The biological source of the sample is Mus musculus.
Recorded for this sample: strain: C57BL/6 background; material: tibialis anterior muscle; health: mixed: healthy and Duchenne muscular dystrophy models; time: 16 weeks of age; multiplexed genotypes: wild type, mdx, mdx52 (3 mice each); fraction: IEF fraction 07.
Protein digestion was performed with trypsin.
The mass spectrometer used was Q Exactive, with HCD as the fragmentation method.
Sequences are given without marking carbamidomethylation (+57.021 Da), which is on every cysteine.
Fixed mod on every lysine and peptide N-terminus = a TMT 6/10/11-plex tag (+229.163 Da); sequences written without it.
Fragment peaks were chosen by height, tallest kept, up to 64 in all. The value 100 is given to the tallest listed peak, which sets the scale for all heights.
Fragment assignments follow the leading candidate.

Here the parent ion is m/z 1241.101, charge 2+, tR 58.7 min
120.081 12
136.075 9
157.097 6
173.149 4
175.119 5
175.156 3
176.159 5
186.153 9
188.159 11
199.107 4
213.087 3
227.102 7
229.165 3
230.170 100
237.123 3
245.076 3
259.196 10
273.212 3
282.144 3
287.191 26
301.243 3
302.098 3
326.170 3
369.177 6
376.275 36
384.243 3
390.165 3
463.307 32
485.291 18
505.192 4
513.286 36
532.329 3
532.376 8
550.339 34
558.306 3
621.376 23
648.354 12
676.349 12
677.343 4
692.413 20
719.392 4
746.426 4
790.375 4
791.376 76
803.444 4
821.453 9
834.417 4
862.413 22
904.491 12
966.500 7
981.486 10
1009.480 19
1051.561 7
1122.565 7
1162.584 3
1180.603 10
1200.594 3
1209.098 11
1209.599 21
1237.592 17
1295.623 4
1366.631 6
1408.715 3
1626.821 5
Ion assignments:
376.28 → y1 +K
463.31 → y2 +S
550.34 → y3 +S
621.38 → y4 +A
692.41 → y5 +A
821.45 → y6 +E
287.19 → b1 +G
384.24 → b2 +P
513.29 → b3 +E
676.35 → b4 +Y
791.38 → b5 +D
862.41 → b6 +A
1009.48 → b7 +F
1122.57 → b8 +L
1237.59 → b9 +D
1366.63 → b10 +E
532.33 → y3-H2O
803.44 → y6-H2O
904.49 → y7-CH4SO
1051.56 → y8-CH4SO
1180.60 → y9-CH4SO
1295.62 → y10-CH4SO
1408.72 → y11-CH4SO
1626.82 → y13-CH4SO
259.20 → a1
485.29 → a3
648.35 → a4
834.42 → a6
981.49 → a7
1209.60 → a9
1209.10 → prec-CH4SO(2+)
199.11 → internal-PE-CO
227.10 → internal-PE
245.08 → internal-DE
390.17 → internal-PEY
505.19 → internal-PEYD
120.08 → imm. F
136.08 → imm. Y
230.17 → intact tag
Ranked matches: {"GPEYDAFLDEFM[+15.9949]EAASSK": 0.99}
Mods: oxidation on M12; Theoretical neutral mass: 2480.1823 Da; Matched intensity: 85%; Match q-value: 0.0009; Protein match: NADP-dependent malic enzyme (Me1, P06801); Position in protein: 218-235; Species: Mus musculus; Precursor neutral mass: 2480.187 Da; Order not shown by the fragments: F11-M12